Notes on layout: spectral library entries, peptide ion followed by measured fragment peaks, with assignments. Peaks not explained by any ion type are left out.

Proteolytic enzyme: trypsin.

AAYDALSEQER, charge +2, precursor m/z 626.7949
136.076, 100 <imm Y> / 143.081, 13 <b2> / 157.109, 14 <y1-H2O> / 158.092, 7 <y1-NH3> / 175.118, 39 <y1> / 251.102, 6 <YD-CO internal> / 258.107, 9 <EQ internal> / 279.098, 21 <YD internal> / 350.135, 20 <AYD internal> / 421.171, 7 <b4> /
432.222, 6 <y3> / 561.259, 11 <y4> / 648.294, 51 <y5> / 761.381, 30 <y6> / 832.412, 30 <y7> / 929.422, 7 <y8-H2O> / 947.443, 37 <y8> / 1110.505, 20 <y9>
Confidence: 99%

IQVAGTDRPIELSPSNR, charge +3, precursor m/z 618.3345
158.092, 5 <y1-NH3> / 175.119, 30 <y1> / 183.112, 8 <LS-H2O internal> / 200.138, 4 <QV-CO internal> / 201.122, 11 <LS internal> / 214.156, 5 <a2> / 225.124, 19 <b2-NH3> / 228.134, 6 <QV internal> / 242.150, 69 <b2> / 272.135, 3 <y2-NH3> /
341.217, 10 <b3> / 359.169, 5 <y3-NH3> / 373.182, 9 <TDR internal> / 456.218, 4 <y4-NH3> / 473.246, 10 <y4> / 560.272, 8 <y5> / 584.827, 17 <y10(2+)> / 642.337, 4 <y11(2+)> / 673.359, 4 <y6> / 712.859, 4 <y13-NH3(2+)> /
721.374, 27 <y13(2+)> / 748.382, 5 <y14-NH3(2+)> / 756.891, 69 <y14(2+)> / 797.417, 5 <y15-H2O(2+)> / 802.397, 4 <y7> / 806.426, 100 <y15(2+)> / 861.949, 12 <y16-NH3(2+)> / 862.448, 14 <y16-NH3(2+) 13C> / 870.452, 6 <y16(2+)> / 870.954, 9 <y16(2+) 13C> /
1012.539, 17 <y9>
Confidence: 99%

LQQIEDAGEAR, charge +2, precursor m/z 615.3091
175.119, 35 <y1> / 214.156, 22 <a2> / 224.140, 9 <b2-H2O> / 225.123, 38 <b2-NH3> / 242.150, 89 <b2> / 246.155, 63 <y2> / 257.125, 13 <QQ internal> / 353.181, 21 <b3-NH3> / 370.208, 36 <b3> / 432.218, 13 <y4> /
485.733, 16 <y9-H2O(2+)> / 503.257, 100 <y5> / 549.763, 23 <y10-H2O(2+)> / 618.284, 49 <y6> / 729.312, 13 <y7-H2O> / 747.323, 85 <y7> / 860.410, 71 <y8> / 970.456, 31 <y9-H2O> / 988.467, 92 <y9> / 1099.506, 17 <y10-NH3>
Confidence: 99%

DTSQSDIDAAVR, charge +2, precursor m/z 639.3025
158.093, 9 <y1-NH3> / 175.119, 47 <y1> / 189.087, 42 <a2> / 198.087, 7 <SQ-H2O internal> / 199.071, 39 <b2-H2O> / 216.098, 34 <SQ internal> / 217.082, 33 <b2> / 258.109, 9 <DAA internal> / 285.120, 5 <SQS-H2O internal> / 286.103, 21 <b3-H2O> /
303.130, 7 <SQS internal> / 345.225, 11 <y3> / 416.261, 61 <y4> / 531.288, 48 <y5> / 644.374, 35 <y6> / 759.400, 36 <y7> / 846.430, 100 <y8> / 957.469, 11 <y9-NH3> / 974.491, 12 <y9> / 1061.520, 19 <y10>
Confidence: 99%

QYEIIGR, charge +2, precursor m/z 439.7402
136.076, 61 <imm Y> / 143.118, 4 <IG-CO internal> / 157.108, 4 <y1-H2O> / 158.092, 20 <y1-NH3> / 171.112, 5 <IG internal> / 175.119, 62 <y1> / 199.180, 11 <II-CO internal> / 215.114, 26 <y2-NH3> / 215.139, 15 <EI-CO internal> / 227.175, 4 <II internal> /
232.140, 80 <y2> / 243.134, 13 <EI internal> / 264.134, 21 <a2> / 274.118, 30 <b2-H2O> / 275.100, 21 <b2-NH3> / 292.130, 3 <b2> / 293.114, 5 <YE internal> / 328.198, 17 <y3-NH3> / 345.224, 90 <y3> / 403.161, 19 <b3-H2O> /
404.144, 15 <b3-NH3> / 430.734, 49 <precursor-H2O(2+)> / 458.308, 75 <y4> / 516.242, 10 <b4-H2O> / 569.340, 28 <y5-H2O> / 587.350, 100 <y5> / 750.412, 20 <y6>
Confidence: 99%